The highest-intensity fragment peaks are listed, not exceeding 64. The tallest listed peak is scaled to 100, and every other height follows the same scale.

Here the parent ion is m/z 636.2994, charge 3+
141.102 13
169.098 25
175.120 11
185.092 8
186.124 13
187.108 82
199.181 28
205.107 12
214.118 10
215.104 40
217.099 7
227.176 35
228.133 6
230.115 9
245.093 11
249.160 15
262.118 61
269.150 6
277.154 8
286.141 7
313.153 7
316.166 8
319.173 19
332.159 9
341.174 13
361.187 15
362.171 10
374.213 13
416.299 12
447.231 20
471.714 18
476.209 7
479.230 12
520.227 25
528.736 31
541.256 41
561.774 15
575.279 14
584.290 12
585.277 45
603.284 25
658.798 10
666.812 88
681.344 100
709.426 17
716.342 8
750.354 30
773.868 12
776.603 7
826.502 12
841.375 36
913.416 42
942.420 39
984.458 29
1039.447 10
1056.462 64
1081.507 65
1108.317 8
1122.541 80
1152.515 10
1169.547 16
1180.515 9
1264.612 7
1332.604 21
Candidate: DVFNVYLNTC(+57.02)PHQGSR
Match confidence: very high, 99%
Modifications: carbamidomethylation on C10
Molecular formula: C82H123N25O26S
Calculated mass: 1905.8792 Da
Mass error: -1.5 ppm
Explained intensity: 58%
Bond coverage: 13 of 15
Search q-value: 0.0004
Measured neutral mass: 1905.876 Da
Identified fragments:
* 681.34 = y(6)+
* 666.81 = y(11)++
* 187.11 = a(2)+
* 1056.46 = y(9)+
* 262.12 = int(FN)
* 585.28 = y(10)++
* 215.10 = b(2)+
* 942.42 = y(8)+
* 841.38 = y(7)+
* 528.74 = y(9)++
* 520.23 = y(9)-NH3++
* 1332.60 = y(11)+
* 447.23 = y(4)+
* 319.17 = y(3)+
* 471.71 = y(8)++
* 1169.55 = y(10)+
* 249.16 = int(YL-CO)
* 361.19 = int(VFN)
* 575.28 = b(5)+
* 186.12 = int(NV-CO)
* 341.17 = y(6)++
* 584.29 = y(5)+
* 175.12 = y(1)+
* 214.12 = int(NV)
* 1039.45 = y(9)-NH3+
* 1152.52 = y(10)-NH3+
* 362.17 = b(3)+
* 716.34 = y(12)++
* 277.15 = int(YL)
* 476.21 = b(4)+
* 228.13 = int(LN)

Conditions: Sampled organism(s): Arabidopsis thaliana. The protease here was trypsin.